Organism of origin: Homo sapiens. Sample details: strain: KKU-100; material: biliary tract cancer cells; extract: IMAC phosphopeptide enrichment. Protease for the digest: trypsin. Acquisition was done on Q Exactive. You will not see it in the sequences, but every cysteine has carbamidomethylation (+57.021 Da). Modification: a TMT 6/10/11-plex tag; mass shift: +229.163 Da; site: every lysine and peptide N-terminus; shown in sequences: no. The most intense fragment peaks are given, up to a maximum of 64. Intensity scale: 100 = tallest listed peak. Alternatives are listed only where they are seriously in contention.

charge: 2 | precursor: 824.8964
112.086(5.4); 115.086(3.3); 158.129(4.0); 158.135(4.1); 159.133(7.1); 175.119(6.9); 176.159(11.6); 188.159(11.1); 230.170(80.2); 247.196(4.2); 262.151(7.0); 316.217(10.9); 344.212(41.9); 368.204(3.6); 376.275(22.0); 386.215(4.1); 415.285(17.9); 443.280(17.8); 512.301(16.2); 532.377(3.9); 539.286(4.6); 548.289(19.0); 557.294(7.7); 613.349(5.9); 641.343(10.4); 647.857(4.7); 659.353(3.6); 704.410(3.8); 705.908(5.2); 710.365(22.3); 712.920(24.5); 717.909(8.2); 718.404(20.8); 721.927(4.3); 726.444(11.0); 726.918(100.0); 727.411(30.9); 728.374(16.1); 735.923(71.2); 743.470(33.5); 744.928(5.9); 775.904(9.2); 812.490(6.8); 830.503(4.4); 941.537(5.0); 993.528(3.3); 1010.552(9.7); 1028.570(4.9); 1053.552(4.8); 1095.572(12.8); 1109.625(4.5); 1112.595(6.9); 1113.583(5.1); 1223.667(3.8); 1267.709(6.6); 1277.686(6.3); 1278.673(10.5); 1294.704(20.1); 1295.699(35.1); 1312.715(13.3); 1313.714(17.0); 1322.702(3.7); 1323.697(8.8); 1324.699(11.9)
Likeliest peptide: NVS[+79.9663]ES[+79.9663]PNRK (prob. 0.99)
Chemical formula: C57[13C]8H113N17[15N]2O26P2 | Theoretical neutral mass: 1647.7788 Da | Mass error: -0.4 ppm | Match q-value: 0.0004 | Protein: Peptidyl-prolyl cis-trans isomerase G (PPIG, Q13427) | Species: Homo sapiens | Order not shown by the fragments: S3-S5, P6-N7
Fragment ions: y(1) (376.275); y(2) (532.377); y(4) (743.470); b(1) (344.212); b(2) (443.280); y(4)-NH3 (726.444); y(5)-H3PO4 (812.490); y(6)-H3PO4 (941.537); b(3)-H3PO4 (512.301); b(4)-H3PO4 (641.343); a(1) (316.217); a(2) (415.285); precursor-H3PO4^2+ (775.904); PNR internal (368.204); imm. R-NH3 (112.086); intact tag (230.170)